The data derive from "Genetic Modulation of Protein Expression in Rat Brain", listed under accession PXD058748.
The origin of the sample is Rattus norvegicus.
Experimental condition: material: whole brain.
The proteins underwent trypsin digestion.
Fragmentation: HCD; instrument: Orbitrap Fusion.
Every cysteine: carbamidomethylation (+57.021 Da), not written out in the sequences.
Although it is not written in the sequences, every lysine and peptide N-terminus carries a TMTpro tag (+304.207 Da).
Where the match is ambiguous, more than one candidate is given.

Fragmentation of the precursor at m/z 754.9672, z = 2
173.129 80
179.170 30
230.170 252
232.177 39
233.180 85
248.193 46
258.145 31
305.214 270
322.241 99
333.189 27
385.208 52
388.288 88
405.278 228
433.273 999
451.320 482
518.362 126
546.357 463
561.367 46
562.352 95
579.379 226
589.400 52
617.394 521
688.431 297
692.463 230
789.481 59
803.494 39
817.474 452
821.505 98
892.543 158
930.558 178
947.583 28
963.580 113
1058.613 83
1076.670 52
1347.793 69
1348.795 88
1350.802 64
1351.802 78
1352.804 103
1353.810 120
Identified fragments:
- 305.214: tag ion
- 385.208: LAAE internal
- 405.278: a1
- 433.273: b1
- 451.320: y1
- 518.362: a2
- 546.357: b2
- 561.367: y2-H2O
- 562.352: y2-NH3
- 579.379: y2
- 589.400: a3
- 617.394: b3
- 688.431: b4
- 692.463: y3
- 789.481: a5
- 803.494: y4-H2O
- 817.474: b5
- 821.505: y4
- 892.543: y5
- 930.558: b6
- 963.580: y6
- 1058.613: b7
- 1076.670: y7
Suggested sequence: QLAAELQK
Probability: 99%
Precursor mass error: -1.4 ppm | Explained intensity: 80% | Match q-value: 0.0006 | Source protein: Protein piccolo (Pclo, Q9JKS6) | Order taken from the database: none